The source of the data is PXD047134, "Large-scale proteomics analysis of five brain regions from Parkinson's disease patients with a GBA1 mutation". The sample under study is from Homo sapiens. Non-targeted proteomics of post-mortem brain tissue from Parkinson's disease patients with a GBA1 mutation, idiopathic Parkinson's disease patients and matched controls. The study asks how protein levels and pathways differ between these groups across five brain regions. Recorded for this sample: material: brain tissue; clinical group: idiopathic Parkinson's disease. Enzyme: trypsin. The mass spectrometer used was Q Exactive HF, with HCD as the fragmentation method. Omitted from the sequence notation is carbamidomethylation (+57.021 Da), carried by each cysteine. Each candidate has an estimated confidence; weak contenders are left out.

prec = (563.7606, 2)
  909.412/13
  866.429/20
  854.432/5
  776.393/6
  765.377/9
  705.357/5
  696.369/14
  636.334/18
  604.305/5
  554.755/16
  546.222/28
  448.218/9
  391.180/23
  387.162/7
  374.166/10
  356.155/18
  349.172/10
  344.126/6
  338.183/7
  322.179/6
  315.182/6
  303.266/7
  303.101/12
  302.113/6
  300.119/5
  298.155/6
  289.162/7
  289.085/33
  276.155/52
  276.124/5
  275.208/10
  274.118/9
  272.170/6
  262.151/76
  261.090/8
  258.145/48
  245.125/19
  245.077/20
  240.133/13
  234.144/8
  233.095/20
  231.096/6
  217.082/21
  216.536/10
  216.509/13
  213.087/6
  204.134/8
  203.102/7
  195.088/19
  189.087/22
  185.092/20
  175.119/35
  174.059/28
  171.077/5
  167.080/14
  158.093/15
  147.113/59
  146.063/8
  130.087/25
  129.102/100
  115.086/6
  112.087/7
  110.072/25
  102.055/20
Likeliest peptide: EMTETMEKK (99%)
Chemical formula: C45H79N11O18S2
Theoretical neutral mass: 1125.5046 Da
Precursor error: +1.8 ppm
Bonds covered: 5 of 8
Protein: Unconventional myosin-Va (MYO5A, Q9Y4I1)
Residues: 1051-1059
Organism: Homo sapiens
Observed mass: 1125.507 Da
Order not shown by the fragments: E1-M2, T5-E7
Assignments: 147.113 is y1 +K | 275.208 is y2 +K | 636.334 is y5 +TME | 765.377 is y6 +E | 866.429 is y7 +T | 261.090 is b2 +EM | 129.102 is y1-18 | 130.087 is y1-17 | 344.126 is b3-18 | 102.055 is a1 | 233.095 is a2 | 554.755 is precursor-18^2